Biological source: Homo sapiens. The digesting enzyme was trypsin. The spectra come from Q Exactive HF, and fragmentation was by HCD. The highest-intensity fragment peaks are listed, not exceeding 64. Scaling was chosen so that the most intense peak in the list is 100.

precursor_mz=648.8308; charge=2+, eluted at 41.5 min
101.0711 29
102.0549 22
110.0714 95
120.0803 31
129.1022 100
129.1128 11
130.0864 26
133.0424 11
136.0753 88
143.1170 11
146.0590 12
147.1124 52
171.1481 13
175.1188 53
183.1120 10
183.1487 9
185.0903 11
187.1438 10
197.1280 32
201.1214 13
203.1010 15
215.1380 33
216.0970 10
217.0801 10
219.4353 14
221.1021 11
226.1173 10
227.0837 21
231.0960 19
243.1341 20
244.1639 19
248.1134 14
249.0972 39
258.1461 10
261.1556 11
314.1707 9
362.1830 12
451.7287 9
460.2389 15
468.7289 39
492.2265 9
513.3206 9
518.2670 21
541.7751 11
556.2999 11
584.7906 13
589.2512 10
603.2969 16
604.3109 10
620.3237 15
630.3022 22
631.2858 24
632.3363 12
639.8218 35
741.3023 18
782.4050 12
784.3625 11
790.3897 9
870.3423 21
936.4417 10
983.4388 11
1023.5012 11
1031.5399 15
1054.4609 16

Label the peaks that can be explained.
y1	147.1124
y4	492.2265
y7	790.3897
y9	1031.5399
y10^2	584.7906
y1-18	129.1022
y1-17	130.0864
y2-18	258.1461
b2-18	248.1134
b2-17	249.0972
b3-17	362.1830
b5-18	603.2969
b8-18^2	451.7287
a1	101.0711
precursor-18^2	639.8218
Imm-E	102.0549
Imm-H	110.0714

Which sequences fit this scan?
QHIQNAIDTEK, probability 99%

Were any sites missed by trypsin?
No missed sites.

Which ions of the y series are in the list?
y1, y4, y7, y9 and y10.

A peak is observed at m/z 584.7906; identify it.
m/z 584.7906 is due to y10^2, that is, the last 10 residues (HIQNAIDTEK), charge 2+.